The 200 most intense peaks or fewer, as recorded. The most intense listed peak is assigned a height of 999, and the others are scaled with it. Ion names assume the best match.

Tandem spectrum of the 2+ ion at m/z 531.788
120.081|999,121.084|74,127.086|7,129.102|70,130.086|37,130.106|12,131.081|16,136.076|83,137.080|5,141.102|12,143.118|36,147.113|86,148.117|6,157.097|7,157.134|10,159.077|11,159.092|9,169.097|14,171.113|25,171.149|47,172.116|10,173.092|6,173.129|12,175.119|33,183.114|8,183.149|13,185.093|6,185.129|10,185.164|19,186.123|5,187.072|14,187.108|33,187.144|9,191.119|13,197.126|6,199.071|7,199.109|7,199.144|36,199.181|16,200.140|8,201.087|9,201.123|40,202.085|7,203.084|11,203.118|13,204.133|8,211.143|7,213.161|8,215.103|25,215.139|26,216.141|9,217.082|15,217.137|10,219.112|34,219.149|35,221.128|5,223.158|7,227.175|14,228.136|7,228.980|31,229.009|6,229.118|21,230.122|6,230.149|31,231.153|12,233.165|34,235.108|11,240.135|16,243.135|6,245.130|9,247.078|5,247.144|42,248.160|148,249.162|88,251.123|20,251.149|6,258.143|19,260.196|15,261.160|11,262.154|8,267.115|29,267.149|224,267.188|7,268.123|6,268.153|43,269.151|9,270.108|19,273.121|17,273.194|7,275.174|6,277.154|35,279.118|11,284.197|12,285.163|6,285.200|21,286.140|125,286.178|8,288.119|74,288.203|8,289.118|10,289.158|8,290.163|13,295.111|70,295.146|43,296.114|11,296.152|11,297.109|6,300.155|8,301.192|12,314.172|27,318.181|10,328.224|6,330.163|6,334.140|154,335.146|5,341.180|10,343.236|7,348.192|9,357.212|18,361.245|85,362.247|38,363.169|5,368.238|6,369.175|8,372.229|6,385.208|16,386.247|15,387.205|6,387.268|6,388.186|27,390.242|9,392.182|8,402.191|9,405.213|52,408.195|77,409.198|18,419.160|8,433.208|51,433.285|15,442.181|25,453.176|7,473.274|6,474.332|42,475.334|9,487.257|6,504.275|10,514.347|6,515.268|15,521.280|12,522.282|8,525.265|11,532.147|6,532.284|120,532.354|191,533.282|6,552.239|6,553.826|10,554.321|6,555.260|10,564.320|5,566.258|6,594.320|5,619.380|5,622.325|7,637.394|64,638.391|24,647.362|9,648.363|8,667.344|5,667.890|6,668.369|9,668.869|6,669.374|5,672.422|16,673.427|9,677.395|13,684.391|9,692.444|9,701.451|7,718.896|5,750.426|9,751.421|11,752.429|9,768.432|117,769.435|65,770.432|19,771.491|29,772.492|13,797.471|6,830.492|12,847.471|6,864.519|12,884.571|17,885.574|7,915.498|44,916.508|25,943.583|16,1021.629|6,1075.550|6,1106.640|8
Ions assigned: 147.113 y1, 248.160 y2, 361.245 y3, 474.332 y4, 637.394 y5, 768.432 y6, 915.498 y7, 295.146 b2, 129.102 y1-H2O, 130.086 y1-NH3, 230.149 y2-H2O, 343.236 y3-H2O, 619.380 y5-H2O, 750.426 y6-H2O, 267.149 a2, 187.144 int LT-CO, 199.181 int LL-CO, 215.139 int LT, 227.175 int LL, 249.162 int YL-CO, 251.123 int FM-CO, 267.115 int MY-CO, 277.154 int YL, 279.118 int FM, 295.111 int MY, 328.224 int LLT, 390.242 int YLL, 408.195 int MYL, 442.181 int FMY, 521.280 int MYLL, 555.260 int FMYL, 120.081 Imm-F, 136.076 Imm-Y, 121.084 Imm-F iso1, 130.106 y1-H2O iso1, 137.080 Imm-Y iso1, 148.117 y1 iso1, 216.141 int LT iso1, 231.153 y2-H2O iso1, 268.153 a2 iso1, 296.114 int MY iso1, 296.152 b2 iso1, 362.247 y3 iso1, 409.198 int MYL iso1, 475.334 y4 iso1, 522.282 int MYLL iso1, 638.391 y5 iso1, 769.435 y6 iso1, 770.432 y6 iso2, 916.508 y7 iso1
Proposed peptides:
  FFMYLLTK (confidence 0.99)
Bonds covered: 7 of 7 | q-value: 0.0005 | Observed mass: 1061.561 Da | Order not fixed by the main ion series: none
Looks chimeric with: GTVDAEHIVWVLVR [z=3] - 159.077 b2, 175.119 y1, 258.143 b3, 672.422 y5, 771.491 y6, 884.571 y7, 1021.629 y8

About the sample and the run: Experimental condition: organism: Metallosphaera javensis; material: whole cells; treatment: none (host monoculture). Digest: trypsin. Recorded with HCD fragmentation (instrument: Orbitrap Exploris 480).